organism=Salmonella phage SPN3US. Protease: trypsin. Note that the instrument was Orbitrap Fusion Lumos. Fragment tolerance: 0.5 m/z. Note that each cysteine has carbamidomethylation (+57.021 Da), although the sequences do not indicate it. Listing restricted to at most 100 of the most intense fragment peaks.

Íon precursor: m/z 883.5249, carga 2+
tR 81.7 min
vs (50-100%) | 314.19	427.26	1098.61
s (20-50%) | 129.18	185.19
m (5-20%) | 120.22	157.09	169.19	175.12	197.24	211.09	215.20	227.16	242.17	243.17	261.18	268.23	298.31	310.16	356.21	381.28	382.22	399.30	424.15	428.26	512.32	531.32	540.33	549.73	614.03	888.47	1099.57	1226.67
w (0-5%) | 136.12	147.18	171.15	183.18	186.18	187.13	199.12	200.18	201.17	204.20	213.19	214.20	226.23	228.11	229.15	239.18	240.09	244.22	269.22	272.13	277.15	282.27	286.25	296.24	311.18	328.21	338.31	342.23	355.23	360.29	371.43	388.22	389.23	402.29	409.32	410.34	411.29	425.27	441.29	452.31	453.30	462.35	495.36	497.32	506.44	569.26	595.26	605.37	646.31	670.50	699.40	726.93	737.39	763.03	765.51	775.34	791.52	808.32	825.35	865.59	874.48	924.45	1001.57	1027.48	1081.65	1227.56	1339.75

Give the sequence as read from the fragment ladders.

For precursor m/z 883.5249 and charge 2+: neutral mass 1765.035 Da.

y series, C-terminal residue first, counted from water plus a proton (19.018):
y1 175.12: +156.10 = R
y3 402.29: +227.17 = perhaps A + R, or K/Q + V, or L/I + N (order unknown)
y4 531.32: +129.03 = E
y5 646.31: +114.99 = D
y6 775.34: +129.03 = E
y7 888.47: +113.13 = L/I
y8 1001.57: +113.10 = L/I
y9 1098.61: +97.04 = P
y10 1226.67: +128.06 = K/Q
y11 1339.75: +113.08 = L/I
Taking the last y ion from MH+ leaves 426.29 = residues not identified by this step

Here is the b series, read from the N-terminus and starting from a proton (1.007):
b2 185.19: +184.18 = perhaps A + L/I, or P + S (order unknown)
b3 314.19: +129.00 = E
b4 427.26: +113.07 = L/I
b5 540.33: +113.07 = L/I
b7 765.51: +225.18 = perhaps K/Q + P (order unknown)

Sequence with mass gaps: {184.18}ELL(K/Q)PLLEDE{227.17}R. Mass does not tell L from I, so L stands for either.

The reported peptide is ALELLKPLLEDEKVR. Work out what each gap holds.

184.18: AL, 184.121 by calculation
227.17: KV, 227.163 by calculation
Total: 1765.035 Da calculated, 1765.035 Da from the precursor.

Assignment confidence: 99%
Peak assignments: 1098.61 y(9), 427.26 b(4), 314.19 b(3), 185.19 b(2), 1099.57 y(9) iso1, 1226.67 y(10), 540.33 b(5), 614.03 y(10)++, 531.32 y(4), 157.09 a(2) or y(1)-H2O, 175.12 y(1), 399.30 a(4), 512.32 a(5), 888.47 y(7), 428.26 b(4) iso1, 402.29 y(3), 409.32 b(4)-H2O, 1081.65 y(9)-NH3, 775.34 y(6), 646.31 y(5), 1339.75 y(11), 1227.56 y(10) iso1, 1001.57 y(8), 765.51 b(7), 296.24 b(3)-H2O, 286.25 a(3)